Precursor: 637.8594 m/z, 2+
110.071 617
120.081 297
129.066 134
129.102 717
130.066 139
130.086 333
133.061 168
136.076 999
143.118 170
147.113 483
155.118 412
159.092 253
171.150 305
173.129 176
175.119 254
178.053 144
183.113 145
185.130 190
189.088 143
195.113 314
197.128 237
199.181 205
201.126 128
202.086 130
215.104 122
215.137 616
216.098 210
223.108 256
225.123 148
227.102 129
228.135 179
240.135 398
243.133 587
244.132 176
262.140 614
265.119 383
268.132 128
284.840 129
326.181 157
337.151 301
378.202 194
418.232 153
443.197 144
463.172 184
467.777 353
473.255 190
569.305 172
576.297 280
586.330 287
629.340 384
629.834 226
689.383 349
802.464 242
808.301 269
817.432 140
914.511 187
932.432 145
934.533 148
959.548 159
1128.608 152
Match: [Delta:H(2)C(2)]-KGNFILSAGVDK, leaning
Observed mass: 1273.704 Da
Fragment annotation:
120.081 → imm(F)
129.102 → y1-H2O
130.086 → y1-NH3
147.113 → y1
155.118 → b1
195.113 → b2-NH3
216.098 → int SAG
228.135 → int AGV
244.132 → y2-H2O
262.140 → y2
326.181 → b3
418.232 → y4
473.255 → b4
569.305 → b5-NH3
576.297 → y6
586.330 → b5
629.340 → precursor-NH3^2
689.383 → y7
802.464 → y8
914.511 → b9
1128.608 → b11

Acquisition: This sample is of Mus musculus origin. Sample details: strain: Flp-In T-REx 293; material: cells; genotype: TBLR1 knockout; treatment: bait: wild-type TBLR1-mCherry. Proteolysis was carried out with trypsin. Fragmentation mode: HCD.